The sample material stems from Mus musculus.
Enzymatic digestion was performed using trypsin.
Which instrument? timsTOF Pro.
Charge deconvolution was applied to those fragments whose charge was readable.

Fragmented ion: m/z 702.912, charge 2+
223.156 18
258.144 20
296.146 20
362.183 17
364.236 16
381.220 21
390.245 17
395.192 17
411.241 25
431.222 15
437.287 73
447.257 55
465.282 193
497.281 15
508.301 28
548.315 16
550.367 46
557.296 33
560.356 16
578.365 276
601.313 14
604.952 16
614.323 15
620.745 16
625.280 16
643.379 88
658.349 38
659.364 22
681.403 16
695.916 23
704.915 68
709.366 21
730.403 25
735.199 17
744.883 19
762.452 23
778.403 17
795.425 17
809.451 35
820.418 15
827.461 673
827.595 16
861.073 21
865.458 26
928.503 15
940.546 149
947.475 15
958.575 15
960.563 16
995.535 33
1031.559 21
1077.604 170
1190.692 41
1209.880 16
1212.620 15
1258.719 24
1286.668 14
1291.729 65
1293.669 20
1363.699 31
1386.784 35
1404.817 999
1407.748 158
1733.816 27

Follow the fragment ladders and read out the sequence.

Precursor: m/z 702.912; charge: 2+; neutral mass: 1403.809 Da.

y ions, from the C-terminus, starting at water plus a proton (19.018):
y ion 447.257: +428.239 = a gap (residues unknown)
y ion 643.379: +196.122 = a gap, perhaps P + V
y ion 730.403: +87.024 = S
y ion 827.461: +97.058 = P
y ion 940.546: +113.085 = L/I
y ion 1077.604: +137.058 = H
y ion 1190.692: +113.088 = L/I
y ion 1291.729: +101.037 = T
Beyond the last y ion, up to the whole peptide (MH+): 113.09 = L/I

b-ion ladder, read starting at the N-terminus, from a single proton (1.007):
b ion 465.282: +464.275 = a gap (residues unknown)
b ion 578.365: +113.083 = L/I
b ion 762.452: +184.087 = a gap, perhaps P + S
b ion 958.575: +196.123 = a gap, perhaps P + V
b ion 1258.719: +300.144 = a gap (residues unknown)
Going from the last b ion to the whole peptide (MH+ minus water): 128.09 = K

That gives LTLHLPS(196.123 Da)(300.144 Da)K; these steps do not settle the rest. L = Leu or Ile.

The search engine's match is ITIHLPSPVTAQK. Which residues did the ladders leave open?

196.123 Da is PV, whose residues add up to 196.121.
300.144 Da is TAQ, whose residues add up to 300.143.
Peptide mass: 1403.814 Da (calculated).

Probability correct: 0.99
Annotated peaks: precursor (1404.82) | y8 (827.46) | b5 (578.37) | b4 (465.28) | y10 (1077.60) | y9 (940.55) | y6 (643.38) | a4 (437.29) | y12 (1291.73) | y4 (447.26) | a5 (550.37) | y11 (1190.69) | y8-H2O (809.45) | y7 (730.40) | b12 (1258.72) | b7 (762.45) | y2-NH3 (258.14) | b5-H2O (560.36) | internal IHL (364.24) | b9 (958.58)